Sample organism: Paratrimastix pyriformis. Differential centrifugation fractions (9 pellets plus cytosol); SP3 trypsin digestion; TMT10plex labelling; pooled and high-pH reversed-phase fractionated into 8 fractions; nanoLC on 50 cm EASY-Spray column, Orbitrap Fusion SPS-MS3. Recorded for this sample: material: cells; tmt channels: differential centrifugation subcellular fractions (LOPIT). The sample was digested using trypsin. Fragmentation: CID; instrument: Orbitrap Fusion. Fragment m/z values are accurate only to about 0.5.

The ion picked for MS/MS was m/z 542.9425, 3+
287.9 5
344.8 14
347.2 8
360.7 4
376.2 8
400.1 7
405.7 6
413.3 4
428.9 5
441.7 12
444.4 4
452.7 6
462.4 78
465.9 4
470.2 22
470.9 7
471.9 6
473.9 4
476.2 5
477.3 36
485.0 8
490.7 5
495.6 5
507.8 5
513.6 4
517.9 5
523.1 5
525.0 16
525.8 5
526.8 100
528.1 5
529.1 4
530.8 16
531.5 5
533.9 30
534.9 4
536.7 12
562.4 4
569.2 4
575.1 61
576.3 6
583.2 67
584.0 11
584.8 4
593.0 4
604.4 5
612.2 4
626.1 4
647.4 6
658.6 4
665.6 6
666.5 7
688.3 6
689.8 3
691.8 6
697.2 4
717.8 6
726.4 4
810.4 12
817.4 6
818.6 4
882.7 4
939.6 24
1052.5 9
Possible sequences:
- DHLYPALELLDDGR (99%)
Mods: none
Monoisotopic mass: 1625.8049 Da
Error: +0.5 ppm
Explained intensity: 55%
Bond coverage: 6 of 13
Protein: RING-type domain-containing protein (PAPYR_8103, A0ABQ8UDV8)
Residues: 510-523
Measured neutral mass: 1625.806 Da
Order not fixed by the main ion series: D1-A6, D12-R14
Explained peaks:
287.9 5 unknown
344.8 14 y6 2+
347.2 8 y3
360.7 4 unknown
376.2 8 unknown
400.1 7 unknown
405.7 6 b7 2+
413.3 4 unknown
428.9 5 unknown
441.7 12 unknown
444.4 4 unknown
452.7 6 unknown
462.4 78 y4
465.9 4 y8 2+
470.2 22 b8 2+
470.9 7 unknown
471.9 6 unknown
473.9 4 unknown
476.2 5 unknown
477.3 36 unknown
485.0 8 unknown
490.7 5 unknown
495.6 5 unknown
507.8 5 unknown
513.6 4 unknown
517.9 5 unknown
523.1 5 unknown
525.0 16 unknown
525.8 5 unknown
526.8 100 b9 2+
528.1 5 unknown
529.1 4 unknown
530.8 16 unknown
531.5 5 unknown
533.9 30 unknown
534.9 4 unknown
536.7 12 unknown
562.4 4 unknown
569.2 4 unknown
575.1 61 y5
576.3 6 y5 M+1
583.2 67 b10 2+
584.0 11 unknown
584.8 4 unknown
593.0 4 unknown
604.4 5 unknown
612.2 4 unknown
626.1 4 unknown
647.4 6 unknown
658.6 4 unknown
665.6 6 unknown
666.5 7 unknown
688.3 6 y6
689.8 3 unknown
691.8 6 unknown
697.2 4 unknown
717.8 6 unknown
726.4 4 unknown
810.4 12 b7
817.4 6 y7
818.6 4 unknown
882.7 4 unknown
939.6 24 b8
1052.5 9 b9